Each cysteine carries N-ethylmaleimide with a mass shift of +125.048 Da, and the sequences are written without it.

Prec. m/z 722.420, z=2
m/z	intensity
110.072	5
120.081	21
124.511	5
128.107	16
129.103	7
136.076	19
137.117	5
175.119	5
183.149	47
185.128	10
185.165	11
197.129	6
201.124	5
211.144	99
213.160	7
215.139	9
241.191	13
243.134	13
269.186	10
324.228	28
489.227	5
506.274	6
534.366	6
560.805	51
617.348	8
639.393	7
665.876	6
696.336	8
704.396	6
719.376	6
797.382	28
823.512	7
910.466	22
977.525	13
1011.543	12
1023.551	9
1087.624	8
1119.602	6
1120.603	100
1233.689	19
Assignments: 185.128 (y_1 +R(+10)), 696.336 (y_5), 797.382 (y_6 +T), 910.466 (y_7 +L), 1023.551 (y_8 +L), 1120.603 (y_9 +P), 560.805 (y_9(2+)), 1233.689 (y_10 +L), 617.348 (y_10(2+)), 665.876 (y_11(2+) +P), 211.144 (b_2 +LP), 324.228 (b_3 +L), 534.366 (b_5 +PL), 183.149 (a_2), 197.129 (int(LT-18)), 215.139 (int(LT)), 120.081 (imm(F)), 136.076 (imm(Y))
First choice: LPLPLLTSNFYR(+10), very strong, 99%
Chemical formula: C63[13C]6H108N12[15N]4O17
Monoisotopic mass: 1442.8161 Da
Species: Drosophila melanogaster

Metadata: Derived from Drosophila melanogaster. Sample conditions: strain: S2R+; material: cells; silac mix: Hakai knockdown (heavy) vs lacZ control knockdown (light), forward. Proteins were subjected to digestion with trypsin. Mass spectrometer Q Exactive Plus, fragmentation HCD.